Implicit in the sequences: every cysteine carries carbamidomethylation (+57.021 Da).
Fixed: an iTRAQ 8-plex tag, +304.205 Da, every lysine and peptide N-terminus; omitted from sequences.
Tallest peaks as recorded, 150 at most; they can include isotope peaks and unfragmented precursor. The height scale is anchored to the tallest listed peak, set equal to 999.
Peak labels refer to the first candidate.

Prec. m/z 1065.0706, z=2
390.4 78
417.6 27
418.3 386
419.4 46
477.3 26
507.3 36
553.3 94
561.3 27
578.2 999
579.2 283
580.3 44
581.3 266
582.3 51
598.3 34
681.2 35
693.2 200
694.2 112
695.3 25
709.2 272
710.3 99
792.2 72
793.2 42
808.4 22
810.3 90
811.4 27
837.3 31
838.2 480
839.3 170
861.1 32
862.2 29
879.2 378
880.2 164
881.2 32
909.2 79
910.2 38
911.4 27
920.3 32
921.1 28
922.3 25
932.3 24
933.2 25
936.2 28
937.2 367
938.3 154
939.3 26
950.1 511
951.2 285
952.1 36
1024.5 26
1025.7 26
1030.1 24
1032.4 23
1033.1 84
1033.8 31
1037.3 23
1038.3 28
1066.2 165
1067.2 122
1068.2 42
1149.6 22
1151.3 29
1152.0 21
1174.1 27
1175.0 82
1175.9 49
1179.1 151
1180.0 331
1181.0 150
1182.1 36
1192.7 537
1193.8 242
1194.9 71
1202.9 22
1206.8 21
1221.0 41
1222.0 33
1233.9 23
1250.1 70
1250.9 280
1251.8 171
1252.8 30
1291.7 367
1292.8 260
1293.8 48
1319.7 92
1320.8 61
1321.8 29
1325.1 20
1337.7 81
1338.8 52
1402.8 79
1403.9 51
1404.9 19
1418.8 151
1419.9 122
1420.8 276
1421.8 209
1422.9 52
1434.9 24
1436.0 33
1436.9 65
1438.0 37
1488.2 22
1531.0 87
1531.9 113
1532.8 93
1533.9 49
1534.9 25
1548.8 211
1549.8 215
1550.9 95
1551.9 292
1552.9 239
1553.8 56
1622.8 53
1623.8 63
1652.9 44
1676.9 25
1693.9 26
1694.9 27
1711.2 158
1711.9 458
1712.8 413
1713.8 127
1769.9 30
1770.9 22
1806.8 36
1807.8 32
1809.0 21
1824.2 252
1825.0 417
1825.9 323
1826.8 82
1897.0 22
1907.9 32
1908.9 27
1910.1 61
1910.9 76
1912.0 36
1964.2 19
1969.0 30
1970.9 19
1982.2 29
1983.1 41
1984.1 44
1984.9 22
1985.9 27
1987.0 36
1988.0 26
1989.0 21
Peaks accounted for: y4 at 507.3, y5 +A at 578.2, y6 +D at 693.2, y8 +SV at 879.2, y9 +A at 950.1, y11 +EI at 1192.7, y12 +V at 1291.7, y13 +E at 1420.8, y14 +Q at 1548.8, y15 +Y at 1711.9, b1 +L at 418.3, b2 +Y at 581.3, b3 +Q at 709.2, b4 +E at 838.2, b8 at 1250.9, b9 +S at 1337.7, b10 +V at 1436.9, b11 +D at 1551.9, b12 +A at 1622.8, b13 +F at 1769.9, y5-NH3 at 561.3, y13-H2O at 1402.8, y14-NH3 at 1531.9, y15-H2O at 1693.9, b9-H2O at 1319.7, b10-H2O at 1418.8, a1 at 390.4, a2 at 553.3, b1 isotope at 419.4, y5 isotope at 579.2, b2 isotope at 582.3, y6 isotope at 694.2, b3 isotope at 710.3, b4 isotope at 839.3, y8 isotope at 880.2, y9 isotope at 951.2, y11 isotope at 1193.8, b8 isotope at 1251.8, y12 isotope at 1292.8, b9 isotope at 1338.8, y13-H2O isotope at 1403.9, b10-H2O isotope at 1419.9, y13 isotope at 1421.8, b10 isotope at 1438.0, y14-NH3 isotope at 1532.8, y14 isotope at 1549.8, b11 isotope at 1552.9, b12 isotope at 1623.8, y15 isotope at 1712.8, b13 isotope at 1770.9
Shortlist: {"LYQEVEIASVDAFQGR": "highly likely, 90%"}
Modifications: only the fixed ones
Elemental formula: C88[13C]7H149N24[15N]O30
Calculated monoisotopic mass: 2128.1107 Da
Precursor mass error: +7.5 ppm
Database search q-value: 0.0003
Protein: Regulator of nonsense transcripts 1 (Upf1, A0A0U1RS25)
Protein positions: 823-838
Measured neutral mass: 2128.127 Da

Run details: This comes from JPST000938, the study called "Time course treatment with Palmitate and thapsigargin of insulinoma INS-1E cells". In terms of species, the sample is from Rattus rattus. The sample: material: INS-1E insulinoma cells; strain: INS-1E. Proteolysis was carried out with trypsin. Peptides were fragmented with CID and the spectra were recorded on LTQ Orbitrap Velos. Fragment masses are of low resolution, good to about 0.5 m/z.